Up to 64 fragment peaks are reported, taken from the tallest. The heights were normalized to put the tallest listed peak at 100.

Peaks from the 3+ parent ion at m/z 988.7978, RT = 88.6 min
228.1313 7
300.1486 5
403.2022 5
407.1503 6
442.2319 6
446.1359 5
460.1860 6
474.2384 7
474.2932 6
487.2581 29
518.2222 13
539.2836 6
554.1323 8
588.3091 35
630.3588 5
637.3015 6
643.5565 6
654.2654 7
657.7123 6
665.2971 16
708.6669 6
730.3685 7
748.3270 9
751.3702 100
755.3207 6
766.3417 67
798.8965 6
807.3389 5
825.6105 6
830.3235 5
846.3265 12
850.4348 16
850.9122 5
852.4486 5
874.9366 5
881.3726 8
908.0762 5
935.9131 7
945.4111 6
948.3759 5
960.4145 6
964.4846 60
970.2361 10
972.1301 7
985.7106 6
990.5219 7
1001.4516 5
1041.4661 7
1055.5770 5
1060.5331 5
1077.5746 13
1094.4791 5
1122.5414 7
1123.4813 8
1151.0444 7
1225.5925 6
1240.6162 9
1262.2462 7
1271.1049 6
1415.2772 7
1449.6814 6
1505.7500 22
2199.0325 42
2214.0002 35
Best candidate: SMALDFTPTGVSEDC(cam)LYLNVYTPSQR
Probability: 90%
Runners-up: none
Modified residues: carbamidomethylation on C15
Monoisotopic mass: 2963.3681 Da
Precursor error: +1.2 ppm
Backbone bonds with an ion: 11 of 25
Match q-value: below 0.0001
Source protein: Carboxylic ester hydrolase (ces3, A0A6P6RBN3)
Location: 103-128
Matched peaks: int(LN) (228.1313); b4 (403.2022); y8-NH3++ (474.2384); y4 (487.2581); b5 (518.2222); y9++ (539.2836); y5 (588.3091); a6 (637.3015); b6 (665.2971); b7-H2O (748.3270); y6 (751.3702); b7 (766.3417); y7 (850.4348); y8 (964.4846); y9-NH3 (1060.5331); y9 (1077.5746); y10 (1240.6162); y19 (2199.0325); b20 (2214.0002)

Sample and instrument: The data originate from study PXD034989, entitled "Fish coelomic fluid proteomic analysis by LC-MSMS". The digestion used trypsin. Data acquired on timsTOF Pro.